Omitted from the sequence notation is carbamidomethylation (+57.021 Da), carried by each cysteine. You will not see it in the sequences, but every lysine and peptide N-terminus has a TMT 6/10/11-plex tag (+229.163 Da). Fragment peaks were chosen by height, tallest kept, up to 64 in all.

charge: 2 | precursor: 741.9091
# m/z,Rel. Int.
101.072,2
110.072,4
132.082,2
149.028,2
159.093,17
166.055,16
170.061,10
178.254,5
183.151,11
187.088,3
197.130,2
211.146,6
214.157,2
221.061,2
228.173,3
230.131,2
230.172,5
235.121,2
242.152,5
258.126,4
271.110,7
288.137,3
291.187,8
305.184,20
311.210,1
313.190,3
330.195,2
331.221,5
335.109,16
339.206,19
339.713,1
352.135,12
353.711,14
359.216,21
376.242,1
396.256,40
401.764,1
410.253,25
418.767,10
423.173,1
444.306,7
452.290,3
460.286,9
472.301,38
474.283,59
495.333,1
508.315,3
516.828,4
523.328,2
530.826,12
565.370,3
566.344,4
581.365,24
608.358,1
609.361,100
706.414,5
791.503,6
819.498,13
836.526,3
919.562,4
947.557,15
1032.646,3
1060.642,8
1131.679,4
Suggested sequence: ELHPLQLAWM(ox)
Match probability: 0.90
Runners-up: ELHPLQLAW(ox)M 0.05
Too few site-determining ions to place the modification firmly.
Calculated mass: 1481.7904 Da
Precursor mass error: +9.0 ppm
Share of listed intensity explained: 73%
Backbone bonds with an ion: 9 of 9
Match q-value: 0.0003
Source protein: Aldehyde oxidase and xanthine dehydrogenase molybdopterin binding (Dhaf_3146, B8G1B6)
Precursor neutral mass: 1481.804 Da
Fragment assignments (top candidate): 166.055 [y1], 352.135 [y2], 423.173 [y3], 359.216 [b1], 472.301 [b2], 609.361 [b3], 706.414 [b4], 819.498 [b5], 410.253 [b5(2+)], 947.557 [b6], 474.283 [b6(2+)], 1060.642 [b7], 530.826 [b7(2+)], 1131.679 [b8], 566.344 [b8(2+)], 288.137 [y2-CH4SO], 331.221 [a1], 444.306 [a2], 581.365 [a3], 791.503 [a5], 919.562 [a6], 1032.646 [a7], 183.151 [int(PL-CO)], 211.146 [int(PL)], 214.157 [int(LQ-CO)], 230.131 [int(AW-CO)], 235.121 [int(HP)], 242.152 [int(LQ)], 258.126 [int(AW)], 313.190 [int(QLA)], 339.206 [int(PLQ)], 452.290 [int(PLQL)], 523.328 [int(PLQLA)], 101.072 [Imm-Q], 110.072 [Imm-H], 159.093 [Imm-W], 230.172 [whole tag]

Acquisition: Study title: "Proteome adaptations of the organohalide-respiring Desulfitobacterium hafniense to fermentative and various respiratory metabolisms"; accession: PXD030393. Organism(s): Desulfitobacterium hafniense DCB-2. Recorded for this sample: strain: DCB-2; material: cells; extract: OFF-Gel peptide fraction; fraction: 04. Digest: trypsin. Acquired on Orbitrap Fusion Lumos with HCD.